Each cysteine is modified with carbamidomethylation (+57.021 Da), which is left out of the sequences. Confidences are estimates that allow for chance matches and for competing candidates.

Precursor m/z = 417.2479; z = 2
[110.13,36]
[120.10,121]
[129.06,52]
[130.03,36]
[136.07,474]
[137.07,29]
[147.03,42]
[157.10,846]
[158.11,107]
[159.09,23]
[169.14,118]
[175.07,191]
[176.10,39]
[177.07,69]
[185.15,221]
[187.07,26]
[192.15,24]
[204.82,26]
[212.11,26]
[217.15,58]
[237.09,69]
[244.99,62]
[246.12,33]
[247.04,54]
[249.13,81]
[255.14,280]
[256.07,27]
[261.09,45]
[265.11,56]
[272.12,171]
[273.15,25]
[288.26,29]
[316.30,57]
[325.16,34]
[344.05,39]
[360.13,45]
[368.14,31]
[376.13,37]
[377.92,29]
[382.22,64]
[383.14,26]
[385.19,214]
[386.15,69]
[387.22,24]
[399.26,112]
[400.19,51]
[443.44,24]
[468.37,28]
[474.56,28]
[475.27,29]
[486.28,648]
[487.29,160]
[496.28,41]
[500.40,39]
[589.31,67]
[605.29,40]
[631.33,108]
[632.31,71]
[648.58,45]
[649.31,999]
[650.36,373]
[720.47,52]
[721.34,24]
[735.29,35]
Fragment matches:
175.07  y1
272.12  y2
385.19  y3
486.28  y4
649.31  y5
185.15  b2
255.14  y2-NH3
368.14  y3-NH3
157.10  a2
631.33  y5-H2O or a6
136.07  Y immonium
386.15  y3 M+1
487.29  y4 M+1
650.36  y5 M+1
Rank 1: ALYTLPR [0.99]
Formula: C39H64N10O10; Monoisotopic mass: 832.4807 Da; Intensity explained: 67%; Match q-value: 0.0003; Protein: Nebulin (NEB, P20929); Residues: 6450-6456; Observed mass: 832.481 Da; Stretches of unproven order: A1-L2

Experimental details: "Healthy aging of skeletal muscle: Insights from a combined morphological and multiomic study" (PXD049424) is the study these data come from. Origin (species): Homo sapiens. Experimental condition: material: skeletal muscle biopsy; clinical group: healthy (no neuromuscular disorder); extract: whole tissue protein lysate, tryptic digest. Enzyme: trypsin. Peptides were fragmented with HCD and the spectra were recorded on Orbitrap Fusion Lumos. Fragment m/z values are accurate only to about 0.5.